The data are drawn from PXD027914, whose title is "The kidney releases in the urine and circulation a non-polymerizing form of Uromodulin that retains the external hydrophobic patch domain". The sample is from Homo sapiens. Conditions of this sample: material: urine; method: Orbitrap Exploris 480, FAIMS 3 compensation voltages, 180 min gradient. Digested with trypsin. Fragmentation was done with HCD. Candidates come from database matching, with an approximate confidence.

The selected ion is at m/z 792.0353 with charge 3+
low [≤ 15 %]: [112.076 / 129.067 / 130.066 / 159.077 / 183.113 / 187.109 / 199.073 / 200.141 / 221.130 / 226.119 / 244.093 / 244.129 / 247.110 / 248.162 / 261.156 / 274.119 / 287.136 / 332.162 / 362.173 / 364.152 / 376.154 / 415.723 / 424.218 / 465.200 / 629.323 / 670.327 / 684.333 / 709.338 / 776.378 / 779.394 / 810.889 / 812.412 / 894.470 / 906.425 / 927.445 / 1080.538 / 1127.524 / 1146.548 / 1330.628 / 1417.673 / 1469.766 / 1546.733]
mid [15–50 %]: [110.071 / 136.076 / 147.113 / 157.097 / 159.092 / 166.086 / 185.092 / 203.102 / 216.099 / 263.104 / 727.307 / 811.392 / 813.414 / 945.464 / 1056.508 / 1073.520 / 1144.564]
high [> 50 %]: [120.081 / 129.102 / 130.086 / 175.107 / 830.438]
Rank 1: TTFDVYTESWAQDPSQENKK
Match probability: 98%
Mods: none
Formula: C104H152N26O38
Intensity explained: 71%
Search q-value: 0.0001
Taxon: Homo sapiens
Neutral mass: 2373.084 Da
Stretches of unproven order: F3-D4, V5-T7, P14-K19
Annotation: 120.081 imm F | 129.102 y1-H2O+ | 130.086 y1-NH3+ | 136.076 imm Y | 147.113 y1+ | 159.092 imm W | 175.107 a2+ | 185.092 b2-H2O+ | 203.102 b2+ | 216.099 internal SQ | 244.093 internal QD | 263.104 internal FD | 274.119 internal SW | 332.162 b3-H2O+ | 362.173 internal FDV | 364.152 internal TFD | 415.723 y7++ | 465.200 b4+ | 629.323 y5-NH3+ | 684.333 internal PSQENK | 709.338 y12++ | 812.412 y7-H2O+ | 813.414 y7-NH3+ | 830.438 y7+ | 927.445 y8-H2O+ | 945.464 y8+ | 1056.508 y9-NH3+ | 1073.520 y9+ | 1127.524 y10-NH3+ | 1144.564 y10+ | 1330.628 y11+ | 1417.673 y12+ | 1546.733 y13+